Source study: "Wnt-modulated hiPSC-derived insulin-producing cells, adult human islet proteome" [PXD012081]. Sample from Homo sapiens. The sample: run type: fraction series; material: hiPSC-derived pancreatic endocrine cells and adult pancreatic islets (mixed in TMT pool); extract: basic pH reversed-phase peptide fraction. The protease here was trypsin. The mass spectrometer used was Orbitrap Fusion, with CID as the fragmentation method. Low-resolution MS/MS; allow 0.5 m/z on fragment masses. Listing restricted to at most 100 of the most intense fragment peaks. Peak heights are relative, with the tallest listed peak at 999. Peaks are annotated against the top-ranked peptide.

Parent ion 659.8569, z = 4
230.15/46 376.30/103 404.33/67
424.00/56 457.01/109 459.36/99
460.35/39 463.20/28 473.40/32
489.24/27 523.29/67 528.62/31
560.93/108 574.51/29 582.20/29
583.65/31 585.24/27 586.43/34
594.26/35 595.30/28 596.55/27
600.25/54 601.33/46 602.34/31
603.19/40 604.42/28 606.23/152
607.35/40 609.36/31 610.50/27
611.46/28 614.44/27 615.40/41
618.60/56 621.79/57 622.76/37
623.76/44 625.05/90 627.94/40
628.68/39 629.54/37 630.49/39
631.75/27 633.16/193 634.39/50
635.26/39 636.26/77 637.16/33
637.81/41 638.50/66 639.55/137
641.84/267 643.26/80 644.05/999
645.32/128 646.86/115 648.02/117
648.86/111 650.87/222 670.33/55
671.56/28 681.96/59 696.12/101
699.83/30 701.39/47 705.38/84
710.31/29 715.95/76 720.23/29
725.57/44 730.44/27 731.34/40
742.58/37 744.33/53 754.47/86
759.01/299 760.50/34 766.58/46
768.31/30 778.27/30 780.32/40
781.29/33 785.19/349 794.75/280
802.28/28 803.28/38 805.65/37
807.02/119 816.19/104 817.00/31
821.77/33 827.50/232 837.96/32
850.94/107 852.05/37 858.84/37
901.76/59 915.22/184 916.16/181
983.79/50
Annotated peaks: {"y1": 376.30, "y3": 670.33, "y4": 807.02, "y7++": 560.93, "b3": 600.25, "b4": 731.34, "b9++": 759.01, "b10++": 794.75, "b11++": 850.94, "b14+++": 705.38, "b15+++": 754.47, "b10-H2O++": 785.19, "b6 or b12++": 915.22}
Proposed sequence: [TMT6plex]-LEQMPSK[TMT6plex]EDAIEHFM[Oxidation]K[TMT6plex] (prob. 99%)
Calculated mass: 2635.3958 Da | Explained intensity: 23% | Cleavages seen: 9 of 15 | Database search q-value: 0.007 | Protein: Poly [ADP-ribose] polymerase 1 (PARP1, P09874) | Organism: Homo sapiens | Order not shown by the fragments: L1-Q3, P5-D9